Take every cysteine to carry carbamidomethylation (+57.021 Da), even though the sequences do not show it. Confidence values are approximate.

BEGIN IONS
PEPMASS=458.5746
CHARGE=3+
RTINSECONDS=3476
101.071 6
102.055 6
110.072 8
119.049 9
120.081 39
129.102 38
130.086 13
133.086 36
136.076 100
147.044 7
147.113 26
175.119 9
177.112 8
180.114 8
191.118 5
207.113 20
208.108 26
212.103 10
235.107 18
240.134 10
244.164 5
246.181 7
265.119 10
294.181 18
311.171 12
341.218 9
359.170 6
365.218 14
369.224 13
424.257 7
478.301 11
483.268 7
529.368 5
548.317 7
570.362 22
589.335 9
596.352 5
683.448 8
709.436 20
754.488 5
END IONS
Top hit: YEKEFAQLAFK
Confidence: 90%
Modified residues: none; Calculated mass: 1372.7027 Da; Error: -0.5 ppm; Share of listed intensity explained: 48%; Backbone bonds with an ion: 4 of 10; Neutral mass: 1372.702 Da
Peaks accounted for:
- y1, 147.113
- y2, 294.181
- y3, 365.218
- y4, 478.301
- y1-H2O, 129.102
- y1-NH3, 130.086
- y5-NH3, 589.335
- a2, 265.119
- Imm-Q, 101.071
- Imm-E, 102.055
- Imm-F, 120.081
- Imm-Y, 136.076

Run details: Digestion enzyme: trypsin. Note that the data were acquired on Q Exactive HF with HCD fragmentation.